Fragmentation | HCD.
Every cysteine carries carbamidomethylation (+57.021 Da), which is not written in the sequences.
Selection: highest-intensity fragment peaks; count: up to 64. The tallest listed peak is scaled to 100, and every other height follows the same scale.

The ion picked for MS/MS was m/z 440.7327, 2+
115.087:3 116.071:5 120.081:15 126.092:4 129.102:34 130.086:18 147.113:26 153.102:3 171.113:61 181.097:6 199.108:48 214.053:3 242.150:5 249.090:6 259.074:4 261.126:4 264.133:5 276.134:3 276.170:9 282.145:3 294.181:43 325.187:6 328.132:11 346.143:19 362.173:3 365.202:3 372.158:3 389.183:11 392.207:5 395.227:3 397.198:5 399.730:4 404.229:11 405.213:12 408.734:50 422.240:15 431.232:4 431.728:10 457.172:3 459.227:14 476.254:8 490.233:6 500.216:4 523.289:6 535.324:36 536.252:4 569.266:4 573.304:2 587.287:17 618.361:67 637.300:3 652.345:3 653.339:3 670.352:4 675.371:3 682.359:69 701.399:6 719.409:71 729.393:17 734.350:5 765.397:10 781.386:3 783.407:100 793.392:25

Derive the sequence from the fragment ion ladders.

Converting the precursor at m/z 440.7327 (2+) to neutral mass gives 879.451 Da.

y series | from C-terminus | start H2O + H+ (19.018):
y1 147.113: +128.095 = K
y2 294.181: +147.068 = F
y3 422.240: +128.059 = Q
y4 535.324: +113.084 = L/I
y5 682.359: +147.035 = M(+15.99)
y6 783.407: +101.048 = T
Step from the last y ion to MH+: 97.05 = P

b-ion series, N-terminus onward, starting at 1.007 (a proton):
b2 199.108: +198.101 = a gap that could be P + T
b3 346.143: +147.035 = M(+15.99)
b4 459.227: +113.084 = L/I
b5 587.287: +128.060 = Q
b6 734.350: +147.063 = F
Step from the final b ion to the whole peptide (MH+ - H2O): 128.10 = K

Sequence matched: PTM(ox)LQFK (theoretical mass 879.452 Da). These steps cannot tell L from I.

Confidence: 99%
Fragment annotation:
- imm(F), 120.08
- y1-H2O, 129.10
- y1-NH3, 130.09
- y1, 147.11
- a2, 171.11
- b2-H2O, 181.10
- b2, 199.11
- int LQ, 242.15
- int TM(ox), 249.09
- int M(ox)L, 261.13
- int QF, 276.13
- y2-H2O, 276.17
- b3-CH4SO, 282.15
- y2, 294.18
- b3-H2O, 328.13
- b3, 346.14
- int TM(ox)L, 362.17
- int M(ox)LQ, 389.18
- y6++, 392.21
- b4-CH4SO, 395.23
- y3-H2O, 404.23
- y3-NH3, 405.21
- precursor-CH4SO++, 408.73
- y3, 422.24
- a4, 431.23
- precursor-H2O++, 431.73
- b4, 459.23
- int TM(ox)LQ, 490.23
- b5-CH4SO, 523.29
- y4, 535.32
- int M(ox)LQF, 536.25
- b5, 587.29
- y5-CH4SO, 618.36
- b6-CH4SO, 670.35
- y5, 682.36
- y6-CH4SO, 719.41
- b6, 734.35
- y6-H2O, 765.40
- y6, 783.41